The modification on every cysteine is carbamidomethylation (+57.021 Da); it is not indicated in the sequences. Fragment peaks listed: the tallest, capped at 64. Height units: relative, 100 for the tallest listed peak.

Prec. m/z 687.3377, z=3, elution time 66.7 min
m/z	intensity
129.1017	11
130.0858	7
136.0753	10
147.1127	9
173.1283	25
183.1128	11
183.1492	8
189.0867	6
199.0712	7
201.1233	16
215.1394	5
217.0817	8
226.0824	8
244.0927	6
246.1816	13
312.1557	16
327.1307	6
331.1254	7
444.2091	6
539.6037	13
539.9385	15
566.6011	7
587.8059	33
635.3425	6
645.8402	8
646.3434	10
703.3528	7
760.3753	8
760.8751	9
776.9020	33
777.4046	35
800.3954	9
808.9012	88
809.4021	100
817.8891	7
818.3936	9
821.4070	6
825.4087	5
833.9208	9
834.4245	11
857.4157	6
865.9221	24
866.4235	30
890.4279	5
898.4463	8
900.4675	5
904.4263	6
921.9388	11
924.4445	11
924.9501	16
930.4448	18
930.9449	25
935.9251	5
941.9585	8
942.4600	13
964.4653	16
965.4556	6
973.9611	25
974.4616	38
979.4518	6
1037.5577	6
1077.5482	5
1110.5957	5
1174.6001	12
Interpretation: LSENPNDAEALRDLM[Oxidation]EVK, 0.99
Chemical formula: C85H142N24O33S | Explained intensity: 73% | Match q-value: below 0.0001 | Protein match: Chloroplast lumen common family protein (KIW84_031785, A0A9D5B0S9) | Location: 138-155 | Taxon: Pisum sativum
Ion assignments: 147.1127 (y1), 246.1816 (y2), 635.3425 (y5), 645.8402 (y11++), 703.3528 (y12++), 760.3753 (y13++), 808.9012 (y14++), 865.9221 (y15++), 930.4448 (y16++), 973.9611 (y17++), 201.1233 (b2), 444.2091 (b4), 129.1017 (y1-H2O), 130.0858 (y1-NH3), 776.9020 (y14-CH4SO++), 800.3954 (y14-NH3++), 833.9208 (y15-CH4SO++), 857.4157 (y15-NH3++), 898.4463 (y16-CH4SO++), 921.9388 (y16-NH3++), 941.9585 (y17-CH4SO++), 965.4556 (y17-NH3++), 183.1128 (b2-H2O), 312.1557 (b3-H2O), 760.8751 (b14-H2O++), 173.1283 (a2), 327.1307 (PND internal), 331.1254 (SEN internal), 646.3434 (y11++ 13C), 777.4046 (y14-CH4SO++ 13C), 809.4021 (y14++ 13C), 834.4245 (y15-CH4SO++ 13C), 866.4235 (y15++ 13C), 930.9449 (y16++ 13C), 942.4600 (y17-CH4SO++ 13C), 974.4616 (y17++ 13C)

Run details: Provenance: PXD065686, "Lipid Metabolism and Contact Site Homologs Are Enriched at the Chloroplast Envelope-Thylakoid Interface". The sample is from Lathyrus oleraceus. The sample: material: chloroplast membrane fraction; extract: sucrose gradient membrane fraction, in-gel tryptic digest. Digestion protease: trypsin. The data come from Orbitrap Eclipse.